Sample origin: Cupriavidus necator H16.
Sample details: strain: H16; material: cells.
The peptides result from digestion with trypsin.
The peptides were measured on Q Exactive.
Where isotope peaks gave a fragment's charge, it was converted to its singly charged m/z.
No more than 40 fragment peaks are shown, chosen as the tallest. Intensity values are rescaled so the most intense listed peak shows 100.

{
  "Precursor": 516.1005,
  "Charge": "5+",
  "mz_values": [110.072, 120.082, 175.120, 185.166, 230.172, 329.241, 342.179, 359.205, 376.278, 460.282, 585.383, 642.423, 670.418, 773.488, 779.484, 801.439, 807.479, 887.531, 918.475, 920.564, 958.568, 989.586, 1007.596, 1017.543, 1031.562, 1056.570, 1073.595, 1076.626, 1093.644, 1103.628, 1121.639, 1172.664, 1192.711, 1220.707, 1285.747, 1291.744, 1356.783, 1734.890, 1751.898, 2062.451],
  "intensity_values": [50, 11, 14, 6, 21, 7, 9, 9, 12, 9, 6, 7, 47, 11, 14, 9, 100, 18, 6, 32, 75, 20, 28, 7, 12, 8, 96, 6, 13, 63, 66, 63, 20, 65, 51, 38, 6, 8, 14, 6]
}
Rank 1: (+229.16)-VMPLHISNVALVDANGK(+229.16)PSR
Posterior probability: 0.99
Modified residues: a TMT 6/10/11-plex tag on the N-terminus and a TMT 6/10/11-plex tag on K17
Molecular formula: C108[13C]8H196N30[15N]2O31S
Theoretical neutral mass: 2575.4674 Da
Mass error: -0.5 ppm
Intensity explained: 90%
Bond coverage: 16 of 19
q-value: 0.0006
Taxon: Cupriavidus necator
Precursor neutral mass: 2575.466 Da
Explained peaks:
175.12 y1
359.21 y3
773.49 y5
887.53 y6
958.57 y7
1073.60 y8
1172.66 y9
1285.75 y10
1356.78 y11
329.24 b1
460.28 b2
670.42 b4
807.48 b5
920.56 b6
1007.60 b7
1121.64 b8
1220.71 b9
1291.74 b10
342.18 y3-NH3
1056.57 y8-NH3
989.59 b7-H2O
1103.63 b8-H2O
642.42 a4
779.48 a5
1093.64 a8
1192.71 a9
110.07 H immonium
230.17 tag ion